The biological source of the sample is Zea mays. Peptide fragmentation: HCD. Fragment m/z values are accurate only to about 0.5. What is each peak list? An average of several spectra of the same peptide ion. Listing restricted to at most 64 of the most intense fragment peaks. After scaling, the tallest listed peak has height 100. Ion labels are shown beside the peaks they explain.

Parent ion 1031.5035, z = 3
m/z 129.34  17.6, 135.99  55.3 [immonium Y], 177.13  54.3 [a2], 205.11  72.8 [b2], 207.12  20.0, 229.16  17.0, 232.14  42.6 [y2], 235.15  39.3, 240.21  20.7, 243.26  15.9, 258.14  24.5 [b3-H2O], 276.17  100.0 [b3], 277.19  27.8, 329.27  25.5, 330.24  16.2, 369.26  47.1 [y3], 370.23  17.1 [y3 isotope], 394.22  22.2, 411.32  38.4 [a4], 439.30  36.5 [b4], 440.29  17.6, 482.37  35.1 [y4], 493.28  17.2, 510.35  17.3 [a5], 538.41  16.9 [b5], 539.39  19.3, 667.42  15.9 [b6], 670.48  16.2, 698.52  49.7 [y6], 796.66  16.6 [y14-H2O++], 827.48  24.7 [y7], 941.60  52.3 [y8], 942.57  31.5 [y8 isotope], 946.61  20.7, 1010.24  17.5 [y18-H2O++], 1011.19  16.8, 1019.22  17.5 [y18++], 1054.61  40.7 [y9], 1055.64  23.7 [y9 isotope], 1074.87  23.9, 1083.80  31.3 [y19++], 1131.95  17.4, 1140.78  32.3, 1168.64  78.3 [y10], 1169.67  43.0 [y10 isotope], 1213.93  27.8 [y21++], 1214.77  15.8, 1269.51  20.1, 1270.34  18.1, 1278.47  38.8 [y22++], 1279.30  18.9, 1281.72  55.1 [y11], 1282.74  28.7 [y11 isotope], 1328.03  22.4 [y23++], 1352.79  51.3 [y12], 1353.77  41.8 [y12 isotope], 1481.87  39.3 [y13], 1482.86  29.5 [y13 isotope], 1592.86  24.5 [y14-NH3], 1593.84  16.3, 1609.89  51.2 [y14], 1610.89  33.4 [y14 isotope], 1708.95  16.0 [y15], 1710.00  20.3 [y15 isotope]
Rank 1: GFAYVEFLEQEAVQEALNLNESELHGR - 0.99
Modified residues: none
Chemical formula: C137H206N36O46
Monoisotopic mass: 3091.4887 Da
Explained intensity: 75%